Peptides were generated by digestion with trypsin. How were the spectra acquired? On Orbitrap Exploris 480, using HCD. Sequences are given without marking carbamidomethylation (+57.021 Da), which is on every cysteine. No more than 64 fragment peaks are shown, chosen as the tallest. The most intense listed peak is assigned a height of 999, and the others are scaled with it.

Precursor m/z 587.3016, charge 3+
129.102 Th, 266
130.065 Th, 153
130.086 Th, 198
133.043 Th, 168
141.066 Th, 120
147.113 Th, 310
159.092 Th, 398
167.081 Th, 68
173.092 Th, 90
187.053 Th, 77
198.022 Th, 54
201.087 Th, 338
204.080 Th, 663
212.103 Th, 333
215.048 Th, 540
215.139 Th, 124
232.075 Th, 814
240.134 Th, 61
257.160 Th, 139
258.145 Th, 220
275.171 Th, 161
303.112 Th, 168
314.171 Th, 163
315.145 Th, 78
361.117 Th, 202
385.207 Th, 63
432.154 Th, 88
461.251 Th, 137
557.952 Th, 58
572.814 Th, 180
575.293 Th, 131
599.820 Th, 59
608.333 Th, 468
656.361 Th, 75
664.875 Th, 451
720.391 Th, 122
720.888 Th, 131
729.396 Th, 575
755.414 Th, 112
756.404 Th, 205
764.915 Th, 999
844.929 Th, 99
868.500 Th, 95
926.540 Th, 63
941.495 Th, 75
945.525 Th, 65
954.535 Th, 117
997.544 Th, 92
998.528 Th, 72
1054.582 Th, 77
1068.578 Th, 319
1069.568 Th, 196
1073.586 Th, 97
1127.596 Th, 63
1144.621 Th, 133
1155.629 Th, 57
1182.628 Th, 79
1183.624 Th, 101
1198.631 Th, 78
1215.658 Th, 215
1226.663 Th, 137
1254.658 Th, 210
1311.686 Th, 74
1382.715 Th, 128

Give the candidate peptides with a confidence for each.
ACAEIAAQRTINWQK
Est. probability: 99%

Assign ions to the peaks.
y1-H2O+ at 129.102 | y1-NH3+ at 130.086 | imm. C(cam) at 133.043 | y1+ at 147.113 | imm. W at 159.092 | internal-AE-CO at 173.092 | internal-AE at 201.087 | a2+ at 204.080 | internal-TI at 215.139 | b2+ at 232.075 | y2-H2O+ at 257.160 | y2-NH3+ at 258.145 | y2+ at 275.171 | b3+ at 303.112 | internal-AEI at 314.171 | internal-WQ at 315.145 | internal-CAE at 361.117 | internal-AEIA at 385.207 | b4+ at 432.154 | y3+ at 461.251 | y9++ at 572.814 | y4+ at 575.293 | y10-NH3++ at 599.820 | y10++ at 608.333 | y11-NH3++ at 656.361 | y11++ at 664.875 | y12-H2O++ at 720.391 | y12-NH3++ at 720.888 | y12++ at 729.396 | y13-NH3++ at 756.404 | y13++ at 764.915 | y14++ at 844.929 | y7+ at 945.525 | y8+ at 1073.586 | y9-NH3+ at 1127.596 | y9+ at 1144.621 | y10-NH3+ at 1198.631 | y10+ at 1215.658

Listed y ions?
y1, y2, y3, y4, y7, y8, y9, y10, y11, y12, y13 and y14.

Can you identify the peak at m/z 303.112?
For m/z 303.112, the assignment is b3+: the first 3 residues (ACA), charge 1+.